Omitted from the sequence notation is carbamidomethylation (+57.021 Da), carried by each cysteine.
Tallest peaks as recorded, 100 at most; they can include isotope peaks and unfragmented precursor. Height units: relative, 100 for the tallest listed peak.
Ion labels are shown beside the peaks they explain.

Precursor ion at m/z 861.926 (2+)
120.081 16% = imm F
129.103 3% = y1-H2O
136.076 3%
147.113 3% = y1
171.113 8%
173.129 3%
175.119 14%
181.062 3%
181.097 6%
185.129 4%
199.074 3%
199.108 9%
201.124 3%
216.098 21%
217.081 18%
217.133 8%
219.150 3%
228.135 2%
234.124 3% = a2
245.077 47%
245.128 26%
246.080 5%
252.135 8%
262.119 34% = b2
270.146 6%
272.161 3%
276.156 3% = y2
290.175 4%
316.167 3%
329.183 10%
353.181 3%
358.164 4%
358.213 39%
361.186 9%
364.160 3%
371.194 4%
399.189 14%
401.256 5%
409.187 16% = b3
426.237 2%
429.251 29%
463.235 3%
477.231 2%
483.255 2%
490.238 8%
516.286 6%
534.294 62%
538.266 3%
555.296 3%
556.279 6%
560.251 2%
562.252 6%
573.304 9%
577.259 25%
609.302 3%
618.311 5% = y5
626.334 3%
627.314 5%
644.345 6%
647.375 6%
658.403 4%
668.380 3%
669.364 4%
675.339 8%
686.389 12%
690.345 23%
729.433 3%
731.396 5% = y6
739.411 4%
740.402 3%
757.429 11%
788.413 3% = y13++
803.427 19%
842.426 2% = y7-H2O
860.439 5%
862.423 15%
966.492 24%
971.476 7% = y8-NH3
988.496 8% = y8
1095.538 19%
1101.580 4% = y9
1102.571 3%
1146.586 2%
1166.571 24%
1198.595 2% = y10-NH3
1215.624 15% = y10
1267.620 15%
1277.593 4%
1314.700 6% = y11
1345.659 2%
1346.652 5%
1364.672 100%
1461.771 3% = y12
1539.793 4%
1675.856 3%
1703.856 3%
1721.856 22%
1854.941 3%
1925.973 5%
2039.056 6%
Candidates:
#1 FNFVNIQELQDVEK	fairly high
PTMs: none
Matched intensity: 14%
Cleavages seen: 10 of 13
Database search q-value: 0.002
Neutral mass: 1721.837 Da
Residues the ladder does not order: Q7-E8, Q10-V12

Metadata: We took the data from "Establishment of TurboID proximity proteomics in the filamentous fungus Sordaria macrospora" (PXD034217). This sample is of Sordaria macrospora origin. Digest: trypsin. Measurements were performed with Q Exactive HF as the instrument. Charge deconvolution was applied to those fragments whose charge was readable.